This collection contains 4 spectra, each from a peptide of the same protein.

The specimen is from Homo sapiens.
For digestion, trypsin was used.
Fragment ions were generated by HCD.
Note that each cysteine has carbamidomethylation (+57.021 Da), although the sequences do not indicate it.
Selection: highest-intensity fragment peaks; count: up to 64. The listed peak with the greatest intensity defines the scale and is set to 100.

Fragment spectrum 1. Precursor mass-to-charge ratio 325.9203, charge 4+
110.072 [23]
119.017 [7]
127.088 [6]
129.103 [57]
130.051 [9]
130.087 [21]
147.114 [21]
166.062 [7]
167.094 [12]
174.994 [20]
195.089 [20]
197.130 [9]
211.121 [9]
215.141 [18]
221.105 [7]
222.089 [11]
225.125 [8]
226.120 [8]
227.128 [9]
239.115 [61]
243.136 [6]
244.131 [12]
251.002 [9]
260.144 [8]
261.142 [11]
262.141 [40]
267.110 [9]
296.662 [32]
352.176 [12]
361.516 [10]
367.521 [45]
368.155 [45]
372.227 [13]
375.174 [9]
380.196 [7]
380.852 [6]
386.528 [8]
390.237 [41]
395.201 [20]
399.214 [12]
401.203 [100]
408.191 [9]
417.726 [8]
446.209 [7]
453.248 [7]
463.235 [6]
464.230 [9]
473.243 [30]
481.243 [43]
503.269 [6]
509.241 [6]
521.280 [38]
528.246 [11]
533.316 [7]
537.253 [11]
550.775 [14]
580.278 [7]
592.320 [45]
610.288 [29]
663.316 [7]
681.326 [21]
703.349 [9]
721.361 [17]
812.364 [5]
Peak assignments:
mz,ion
147.114,y1
262.141,y2
390.237,y3
521.280,y4
261.142,y4^2
592.320,y5
296.662,y5^2
721.361,y6
417.726,y7^2
550.775,y9^2
367.521,y9^3
401.203,y10^3
129.103,y1-H2O
130.087,y1-NH3
244.131,y2-H2O
372.227,y3-H2O
503.269,y4-H2O
703.349,y6-H2O
352.176,y6-H2O^2
473.243,y8-H2O^2
211.121,internal TH-CO
215.141,internal EL-CO
221.105,internal TH-H2O
225.125,internal EL-H2O
239.115,internal TH
243.136,internal EL
260.144,internal MK
267.110,internal HE
375.174,internal MKD
380.196,internal HEL
446.209,internal AMKD
481.243,internal THEL
509.241,internal HELQ(+0.98)
110.072,H immonium
Peptide call: VTHELQ(+0.98)AMKDK (confidence 0.99)

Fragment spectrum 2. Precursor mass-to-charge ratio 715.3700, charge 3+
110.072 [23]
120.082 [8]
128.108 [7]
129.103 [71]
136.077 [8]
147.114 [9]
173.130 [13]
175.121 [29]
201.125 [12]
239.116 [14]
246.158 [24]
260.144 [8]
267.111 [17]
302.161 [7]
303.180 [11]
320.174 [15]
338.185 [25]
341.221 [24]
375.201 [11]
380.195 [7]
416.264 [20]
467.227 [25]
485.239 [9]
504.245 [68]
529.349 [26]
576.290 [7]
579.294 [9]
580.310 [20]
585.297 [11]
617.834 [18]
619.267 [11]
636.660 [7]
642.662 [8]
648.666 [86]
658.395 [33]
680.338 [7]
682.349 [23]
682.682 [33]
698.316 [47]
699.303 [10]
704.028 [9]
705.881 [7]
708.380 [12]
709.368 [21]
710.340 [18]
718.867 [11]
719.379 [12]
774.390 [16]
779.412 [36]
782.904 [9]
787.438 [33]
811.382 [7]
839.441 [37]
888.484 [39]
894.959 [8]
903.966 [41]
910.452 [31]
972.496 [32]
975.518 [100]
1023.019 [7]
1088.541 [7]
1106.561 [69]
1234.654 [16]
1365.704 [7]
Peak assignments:
mz,ion
147.114,y1
239.116,y4^2
1365.704,y11
718.867,y12^2
782.904,y13^2
839.441,y14^2
903.966,y15^2
972.496,y16^2
648.666,y16^3
1023.019,y17^2
682.349,y17^3
201.125,b2
338.185,b3
467.227,b4
580.310,b5
708.380,b6
779.412,b7
705.881,b12^2
129.103,y1-H2O
774.390,y13-NH3^2
894.959,y15-H2O^2
320.174,b3-H2O
576.290,b10-H2O^2
173.130,a2
709.368,precursor-H2O^3
380.195,internal HEL
110.072,H immonium
682.682,y17^3 iso1
Peptide call: VTHELQAM(+15.99)KDKIKENSEK (confidence 0.99)

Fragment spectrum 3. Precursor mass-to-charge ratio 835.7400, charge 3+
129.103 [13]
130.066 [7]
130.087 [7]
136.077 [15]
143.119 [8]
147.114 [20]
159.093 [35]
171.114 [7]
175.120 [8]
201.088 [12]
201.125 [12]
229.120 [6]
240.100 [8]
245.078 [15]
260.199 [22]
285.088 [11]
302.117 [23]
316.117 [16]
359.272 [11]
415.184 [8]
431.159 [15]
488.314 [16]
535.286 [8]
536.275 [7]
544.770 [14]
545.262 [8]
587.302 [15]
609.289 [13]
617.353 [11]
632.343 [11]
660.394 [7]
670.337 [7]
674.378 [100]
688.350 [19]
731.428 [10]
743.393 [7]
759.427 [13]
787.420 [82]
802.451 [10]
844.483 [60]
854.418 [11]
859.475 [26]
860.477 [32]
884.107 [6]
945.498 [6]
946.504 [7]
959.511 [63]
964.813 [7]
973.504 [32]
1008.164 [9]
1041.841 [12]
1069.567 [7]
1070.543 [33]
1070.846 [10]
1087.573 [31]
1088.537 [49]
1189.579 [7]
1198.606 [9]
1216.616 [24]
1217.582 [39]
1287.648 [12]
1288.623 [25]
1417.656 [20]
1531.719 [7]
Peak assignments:
mz,ion
147.114,y1
260.199,y2
359.272,y3
488.314,y4
617.353,y5
674.378,y6
844.483,y8
959.511,y9
1087.573,y10
1216.616,y11
1287.648,y12
1531.719,y14
545.262,b9^2
129.103,y1-H2O
130.087,y1-NH3
1069.567,y10-H2O
1070.543,y10-NH3
535.286,y10-H2O^2
1198.606,y11-H2O
240.100,b2-H2O
143.119,internal GI-CO
171.114,internal GI
201.088,internal EA
201.125,internal TV
229.120,internal EV
245.078,internal DE
302.117,internal WD
316.117,internal DEA
415.184,internal GEEV
431.159,internal WDE
159.093,W immonium
Peptide call: QEKMATVWDEAEQDGIGEEVLK (confidence 0.90)

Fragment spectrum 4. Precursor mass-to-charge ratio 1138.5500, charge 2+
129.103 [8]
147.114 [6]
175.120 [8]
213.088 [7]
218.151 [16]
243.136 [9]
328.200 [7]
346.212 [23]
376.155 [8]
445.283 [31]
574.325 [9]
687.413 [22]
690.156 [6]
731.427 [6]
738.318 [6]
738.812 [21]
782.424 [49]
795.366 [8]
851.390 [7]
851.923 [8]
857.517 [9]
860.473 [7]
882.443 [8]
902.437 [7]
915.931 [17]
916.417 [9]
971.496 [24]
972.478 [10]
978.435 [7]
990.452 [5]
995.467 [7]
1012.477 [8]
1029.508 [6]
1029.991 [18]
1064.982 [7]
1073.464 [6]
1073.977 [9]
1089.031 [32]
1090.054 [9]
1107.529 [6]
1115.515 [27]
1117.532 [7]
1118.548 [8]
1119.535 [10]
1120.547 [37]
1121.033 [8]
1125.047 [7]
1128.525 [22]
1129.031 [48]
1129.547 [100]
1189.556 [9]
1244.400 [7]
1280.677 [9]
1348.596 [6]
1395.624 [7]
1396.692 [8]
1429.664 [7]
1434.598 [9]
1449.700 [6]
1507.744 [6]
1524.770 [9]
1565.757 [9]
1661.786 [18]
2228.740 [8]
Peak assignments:
mz,ion
147.114,y1
218.151,y2
346.212,y3
445.283,y4
574.325,y5
687.413,y6
857.517,y8
1280.677,y11
1661.786,y14
1089.031,y19^2
738.812,b13^2
795.366,b14^2
916.417,b16^2
1029.991,b18^2
129.103,y1-H2O
328.200,y3-H2O
978.435,b9-H2O
1129.547,precursor-H2O^2
Peptide call: (+42.01)-GATELTHEDYMEGILEVQAK (confidence 0.99)

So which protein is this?
26S proteasome regulatory subunit 6A (PSMC3, P17980).

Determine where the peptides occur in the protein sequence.
QEKMATVWDEAEQDGIGEEVLK (14-35), VTHELQAMKDK (62-72), VTHELQAMKDKIKENSEK (62-79), GATELTHEDYMEGILEVQAK (411-430).

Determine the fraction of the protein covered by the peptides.
The coverage comes to 60 of 439 residues, or 14%.